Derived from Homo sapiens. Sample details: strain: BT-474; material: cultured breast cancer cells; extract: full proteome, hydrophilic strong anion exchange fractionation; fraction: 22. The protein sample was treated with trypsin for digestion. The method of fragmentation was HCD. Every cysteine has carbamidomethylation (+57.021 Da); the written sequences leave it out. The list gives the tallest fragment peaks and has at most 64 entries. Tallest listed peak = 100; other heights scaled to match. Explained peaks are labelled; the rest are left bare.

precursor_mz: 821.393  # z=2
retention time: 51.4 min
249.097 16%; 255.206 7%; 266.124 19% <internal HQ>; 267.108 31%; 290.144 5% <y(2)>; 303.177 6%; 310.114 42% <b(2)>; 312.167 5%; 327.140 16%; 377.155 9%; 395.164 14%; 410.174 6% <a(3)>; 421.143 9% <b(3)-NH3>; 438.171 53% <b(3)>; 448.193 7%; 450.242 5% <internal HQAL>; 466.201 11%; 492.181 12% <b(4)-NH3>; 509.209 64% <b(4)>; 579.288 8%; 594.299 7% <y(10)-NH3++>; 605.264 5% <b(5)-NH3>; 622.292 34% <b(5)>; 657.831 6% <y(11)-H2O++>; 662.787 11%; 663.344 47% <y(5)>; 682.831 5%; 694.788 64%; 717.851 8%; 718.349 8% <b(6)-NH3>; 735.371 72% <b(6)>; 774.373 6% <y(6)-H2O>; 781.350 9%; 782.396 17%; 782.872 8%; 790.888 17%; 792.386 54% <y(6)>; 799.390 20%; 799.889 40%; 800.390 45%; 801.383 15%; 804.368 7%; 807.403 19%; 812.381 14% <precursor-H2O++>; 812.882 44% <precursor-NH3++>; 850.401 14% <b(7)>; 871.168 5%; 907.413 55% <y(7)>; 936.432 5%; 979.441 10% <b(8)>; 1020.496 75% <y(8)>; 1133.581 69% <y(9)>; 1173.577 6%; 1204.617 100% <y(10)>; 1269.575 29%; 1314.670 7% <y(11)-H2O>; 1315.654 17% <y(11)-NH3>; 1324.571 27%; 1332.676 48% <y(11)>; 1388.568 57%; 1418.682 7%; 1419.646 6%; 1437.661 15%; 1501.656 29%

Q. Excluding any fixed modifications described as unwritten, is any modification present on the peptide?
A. Yes, list carbamylation on the N-terminus.

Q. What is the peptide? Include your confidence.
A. (carb)-EHQALLDEPYLDR (confidence 0.99)

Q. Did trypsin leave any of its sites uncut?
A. Zero missed sites.

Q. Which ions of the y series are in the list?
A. y2, y5, y6, y7, y8, y9, y10 and y11.

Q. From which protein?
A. Histone deacetylase 4 (HDAC4, P56524), residues 531 to 543.